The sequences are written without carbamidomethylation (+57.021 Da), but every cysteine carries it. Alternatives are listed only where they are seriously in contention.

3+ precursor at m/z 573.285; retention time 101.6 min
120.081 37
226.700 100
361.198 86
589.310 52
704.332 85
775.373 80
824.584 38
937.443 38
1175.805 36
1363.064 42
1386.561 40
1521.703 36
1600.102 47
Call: LGTLEQEATADVEWR
Match confidence: strong, 90%
Theoretical neutral mass: 1716.8319 Da; Explained intensity: 42%; Backbone bonds with an ion: 4 of 14; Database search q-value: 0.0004; Source protein: U3 small nucleolar ribonucleoprotein protein IMP4 (IMP4, Q96G21); Residues: 260-274; Organism: Homo sapiens; Residues whose order the peaks leave open: L1-T9, V12-E13, W14-R15
Ions assigned:
361.20 → y2
704.33 → y5
775.37 → y6
589.31 → y4

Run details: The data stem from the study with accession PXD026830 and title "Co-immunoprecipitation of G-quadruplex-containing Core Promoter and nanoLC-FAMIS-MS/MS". Origin (species): Homo sapiens. Experimental condition: strain: HEK293T; material: nuclear extract; extract: pull-down with biotinylated G4-containing core promoter DNA; treatment: TMPyP4; dose: 20 µM. Digestion of the proteins employed trypsin. Spectra were acquired by HCD fragmentation; the instrument was Orbitrap Exploris 480.